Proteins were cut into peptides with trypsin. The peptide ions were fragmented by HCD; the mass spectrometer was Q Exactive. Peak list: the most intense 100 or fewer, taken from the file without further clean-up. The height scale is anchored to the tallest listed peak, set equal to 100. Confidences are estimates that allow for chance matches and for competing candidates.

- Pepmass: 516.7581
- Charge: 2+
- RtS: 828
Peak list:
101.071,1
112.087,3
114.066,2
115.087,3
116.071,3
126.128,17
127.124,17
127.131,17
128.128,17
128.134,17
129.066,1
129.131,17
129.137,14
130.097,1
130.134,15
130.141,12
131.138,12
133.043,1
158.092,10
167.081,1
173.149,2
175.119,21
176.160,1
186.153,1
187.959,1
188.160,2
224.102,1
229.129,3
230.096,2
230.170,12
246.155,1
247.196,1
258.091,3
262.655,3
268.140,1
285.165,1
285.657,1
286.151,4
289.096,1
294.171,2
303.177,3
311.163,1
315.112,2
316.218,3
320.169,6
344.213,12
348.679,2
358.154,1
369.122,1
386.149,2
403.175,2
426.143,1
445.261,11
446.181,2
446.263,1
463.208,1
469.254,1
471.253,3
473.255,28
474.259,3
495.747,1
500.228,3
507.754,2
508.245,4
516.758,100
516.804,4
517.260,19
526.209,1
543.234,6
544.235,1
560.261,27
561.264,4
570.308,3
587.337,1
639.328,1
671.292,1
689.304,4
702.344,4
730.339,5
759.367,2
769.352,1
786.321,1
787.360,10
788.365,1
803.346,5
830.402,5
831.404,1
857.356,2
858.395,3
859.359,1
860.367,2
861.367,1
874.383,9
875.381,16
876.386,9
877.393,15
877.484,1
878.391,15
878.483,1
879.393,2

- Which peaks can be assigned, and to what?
  101.071 int GA-CO, 112.087 immonium R-NH3, 126.128 reporter ion, 127.124 reporter ion, 127.131 reporter ion, 128.128 reporter ion, 128.134 reporter ion, 129.066 int GA, 129.131 reporter ion, 129.137 reporter ion, 130.134 reporter ion, 130.141 reporter ion, 131.138 reporter ion, 133.043 immonium C(cam), 158.092 y(1)-NH3, 175.119 y(1), 229.129 y(2)-NH3, 230.096 int PC(+57.02)-CO, 230.170 whole tag, 246.155 y(2), 258.091 int PC(+57.02), 285.165 y(3)-H2O, 286.151 y(3)-NH3, 289.096 int C(+57.02)GA, 303.177 y(3), 315.112 int PC(+57.02)G, 316.218 a(1), 344.213 b(1), 386.149 int PC(+57.02)GA, 445.261 a(2), 446.181 y(4)-NH3, 446.263 a(2) isotope, 463.208 y(4), 473.255 b(2), 474.259 b(2) isotope, 507.754 precursor-H2O^2, 508.245 precursor-NH3^2, 516.758 precursor^2, 517.260 precursor^2 isotope, 543.234 y(5)-NH3, 544.235 y(5)-NH3 isotope, 560.261 y(5), 561.264 y(5) isotope, 570.308 b(3), 671.292 y(6)-H2O, 689.304 y(6), 702.344 a(4), 730.339 b(4), 759.367 a(5), 769.352 b(5)-H2O, 787.360 b(5), 788.365 b(5) isotope, 830.402 a(6), 831.404 a(6) isotope, 858.395 b(6)

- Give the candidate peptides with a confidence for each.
  - (+229.16)-NEPC(+57.02)GAR, near certain

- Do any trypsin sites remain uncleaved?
  Zero.